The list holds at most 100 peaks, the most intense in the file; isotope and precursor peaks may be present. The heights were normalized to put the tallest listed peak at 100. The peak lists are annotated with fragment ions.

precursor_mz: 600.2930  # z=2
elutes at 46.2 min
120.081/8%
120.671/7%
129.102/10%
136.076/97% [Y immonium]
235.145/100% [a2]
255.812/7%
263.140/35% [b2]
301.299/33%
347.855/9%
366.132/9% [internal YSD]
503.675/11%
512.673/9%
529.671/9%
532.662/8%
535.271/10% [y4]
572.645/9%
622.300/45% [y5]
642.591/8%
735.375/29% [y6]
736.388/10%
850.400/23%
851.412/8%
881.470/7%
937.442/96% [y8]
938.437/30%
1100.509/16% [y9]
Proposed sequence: VYSDLSSIC(+57.02)R - 0.99
Modified residues: carbamidomethylation on C9; Elemental formula: C50H82N14O18S; Calculated monoisotopic mass: 1198.5652 Da; Backbone bonds with an ion: 5 of 9; Protein: Cysteine-rich secretory protein LCCL domain-containing 1 (CRISPLD1, Q9H336); Organism: Homo sapiens; Residues the ladder does not order: S3-D4, S7-R10

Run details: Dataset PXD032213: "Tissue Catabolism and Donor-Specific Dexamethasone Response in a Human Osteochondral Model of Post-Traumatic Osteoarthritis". Organism: Homo sapiens. The sample: material: articular cartilage; clinical group: normal (Collins grade 0-1); treatment: no treatment; time: 21 days culture; medium: low-glucose phenol red-free DMEM. Proteolytic enzyme: trypsin. Which instrument and fragmentation? Q Exactive HF-X and HCD.